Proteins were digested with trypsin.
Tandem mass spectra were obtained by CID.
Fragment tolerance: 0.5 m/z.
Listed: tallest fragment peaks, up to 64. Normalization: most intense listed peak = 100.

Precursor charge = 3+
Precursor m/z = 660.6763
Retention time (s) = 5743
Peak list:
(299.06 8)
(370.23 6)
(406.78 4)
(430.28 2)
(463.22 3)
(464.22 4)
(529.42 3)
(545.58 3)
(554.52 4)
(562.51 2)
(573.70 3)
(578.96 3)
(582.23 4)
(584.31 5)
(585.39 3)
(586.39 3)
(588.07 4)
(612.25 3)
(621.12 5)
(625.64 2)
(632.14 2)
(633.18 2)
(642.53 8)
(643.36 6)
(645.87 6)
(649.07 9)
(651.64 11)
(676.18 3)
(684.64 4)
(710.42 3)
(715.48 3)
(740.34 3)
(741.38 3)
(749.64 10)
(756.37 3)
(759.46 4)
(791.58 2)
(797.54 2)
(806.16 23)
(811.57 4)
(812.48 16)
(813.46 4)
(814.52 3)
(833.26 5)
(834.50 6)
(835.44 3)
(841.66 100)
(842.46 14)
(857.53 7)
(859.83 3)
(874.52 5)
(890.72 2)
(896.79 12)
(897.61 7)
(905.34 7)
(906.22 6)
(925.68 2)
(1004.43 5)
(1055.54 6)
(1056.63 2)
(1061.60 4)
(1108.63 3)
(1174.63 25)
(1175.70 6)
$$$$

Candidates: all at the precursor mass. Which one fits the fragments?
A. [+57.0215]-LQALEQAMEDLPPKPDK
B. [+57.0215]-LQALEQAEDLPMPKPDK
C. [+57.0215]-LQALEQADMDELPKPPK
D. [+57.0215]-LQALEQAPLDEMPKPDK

Candidate B.

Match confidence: fairly confident, 85%
Fragment annotation:
mz,ion
370.23,b3
584.31,y5
715.48,y6
749.64,y13^2
806.16,y14^2
812.48,y7
813.46,y7 M+1
841.66,y15^2
896.79,y16-H2O^2 or y16-NH3^2
925.68,y8
1055.54,b9
1056.63,b9 M+1